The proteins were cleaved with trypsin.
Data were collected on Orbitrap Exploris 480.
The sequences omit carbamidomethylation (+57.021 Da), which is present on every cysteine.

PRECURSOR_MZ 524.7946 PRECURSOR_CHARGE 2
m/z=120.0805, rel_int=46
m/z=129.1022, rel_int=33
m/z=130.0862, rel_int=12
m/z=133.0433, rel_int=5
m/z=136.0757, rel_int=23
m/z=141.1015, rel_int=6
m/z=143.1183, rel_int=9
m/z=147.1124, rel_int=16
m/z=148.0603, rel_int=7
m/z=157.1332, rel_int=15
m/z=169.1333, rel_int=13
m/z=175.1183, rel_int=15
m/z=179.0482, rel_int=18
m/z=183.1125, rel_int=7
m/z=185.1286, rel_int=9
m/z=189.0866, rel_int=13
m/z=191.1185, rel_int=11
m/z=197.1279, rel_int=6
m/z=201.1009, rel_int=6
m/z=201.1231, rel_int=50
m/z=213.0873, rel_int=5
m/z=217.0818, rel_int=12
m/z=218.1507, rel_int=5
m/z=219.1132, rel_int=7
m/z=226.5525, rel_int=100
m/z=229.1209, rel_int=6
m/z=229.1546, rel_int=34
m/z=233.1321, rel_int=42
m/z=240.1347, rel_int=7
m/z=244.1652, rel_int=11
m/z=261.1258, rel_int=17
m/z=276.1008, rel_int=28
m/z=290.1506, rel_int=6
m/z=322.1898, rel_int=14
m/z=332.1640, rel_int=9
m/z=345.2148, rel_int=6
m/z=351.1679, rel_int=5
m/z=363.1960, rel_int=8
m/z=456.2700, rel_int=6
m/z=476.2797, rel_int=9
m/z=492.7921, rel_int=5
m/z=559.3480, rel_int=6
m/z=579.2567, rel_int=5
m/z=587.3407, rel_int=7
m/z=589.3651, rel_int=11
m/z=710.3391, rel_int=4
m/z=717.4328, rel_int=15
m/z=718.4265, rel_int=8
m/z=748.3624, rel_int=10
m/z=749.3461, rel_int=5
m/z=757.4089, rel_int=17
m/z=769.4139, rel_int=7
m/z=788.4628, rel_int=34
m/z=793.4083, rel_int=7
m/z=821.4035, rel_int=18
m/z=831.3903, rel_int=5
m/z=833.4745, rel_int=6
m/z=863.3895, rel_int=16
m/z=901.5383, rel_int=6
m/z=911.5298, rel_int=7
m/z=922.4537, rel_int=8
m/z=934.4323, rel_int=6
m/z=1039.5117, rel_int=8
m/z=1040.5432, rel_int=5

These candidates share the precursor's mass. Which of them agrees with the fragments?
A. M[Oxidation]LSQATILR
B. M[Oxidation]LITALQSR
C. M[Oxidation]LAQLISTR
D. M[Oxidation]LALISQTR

C fits best. Matched fragment ions of the b and y series: 4 for A, 4 for B, 9 for C and 6 for D.

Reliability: 99%
Marked peaks: y1 +R 175.1183; y3 +ST 363.1960; y4 +I 476.2797; y5 +L 589.3651; y6 +Q 717.4328; y7 +A 788.4628; y8 +L 901.5383; b2 +M[Oxidation]L 261.1258; b3 +A 332.1640; b2-CH4SO 197.1279; a2 233.1321; precursor-CH4SO++ 492.7921